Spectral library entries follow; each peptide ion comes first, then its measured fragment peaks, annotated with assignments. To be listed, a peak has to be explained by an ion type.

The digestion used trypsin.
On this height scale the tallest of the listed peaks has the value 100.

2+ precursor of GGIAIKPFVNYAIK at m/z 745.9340
129.103 22 y1-H2O
147.118 30 y1
200.139 28 a3
228.135 69 b3
260.203 33 y2
271.175 36 a4
299.174 100 b4
331.236 17 y3
344.201 41 PFV internal
349.157 48 NYA internal
361.183 20 FVN internal
384.261 23 a5
412.246 19 b5
458.242 42 PFVN internal
494.298 25 y4
608.341 25 y5
621.311 30 PFVNY internal
692.338 14 PFVNYA internal
707.407 25 y6
784.479 19 b8
854.462 16 y7
951.513 31 y8
997.592 36 b10
1079.603 27 y9
1231.652 9 b12
1263.704 6 y11
Reliability: firm, 99%

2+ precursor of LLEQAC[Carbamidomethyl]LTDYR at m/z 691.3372
175.122 16 y1
199.183 38 a2
227.183 16 b2
321.156 14 y2-NH3
338.185 100 y2
338.210 20 b3-H2O
453.221 13 y3
537.235 7 y4-NH3
554.246 6 y4
667.341 16 y5
827.349 23 y6
881.391 7 y7-NH3
898.410 25 y7
1009.441 12 y8-NH3
1026.470 29 y8
1137.486 20 y9-H2O
1155.524 15 y9
1268.603 15 y10
Reliability: firm, 99%

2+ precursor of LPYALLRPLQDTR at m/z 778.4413
175.120 16 y1
211.151 8 b2
259.145 14 y2-NH3
276.169 100 y2
332.164 43 PYA internal
339.205 8 PLQ internal
356.190 16 b3-H2O
374.218 12 b3
417.257 8 a4
445.235 14 b4
454.232 16 PLQD internal
519.263 7 y4
530.341 13 a5
558.331 14 b5
643.423 7 a6
671.394 8 b6
711.401 6 y6-H2O
712.348 10 y6-NH3
714.430 6 PYALLR internal
729.383 25 y6
810.481 9 b7-NH3
827.519 11 b7
868.470 8 y7-NH3
907.540 14 b8-NH3
981.523 16 y8-NH3
1094.620 10 y9-NH3
1165.640 16 y10-NH3
1165.700 8 b10
1263.709 14 b11-NH3
1280.718 54 b11
1328.716 22 y11-NH3
Reliability: firm, 99%

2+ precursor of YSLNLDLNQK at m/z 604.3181
223.113 64 a2
233.098 25 b2-H2O
251.106 32 b2
257.161 20 y2-H2O
258.149 100 y2-NH3
275.181 36 y2
315.173 20 SLN internal
372.187 52 y3-NH3
389.216 42 y3
461.212 15 b4-NH3
485.279 12 y4-NH3
502.314 32 y4
600.289 10 y5-NH3
617.326 49 y5
730.388 31 y6
827.393 25 y7-NH3
844.450 34 y7
940.492 10 y8-NH3
Reliability: firm, 99%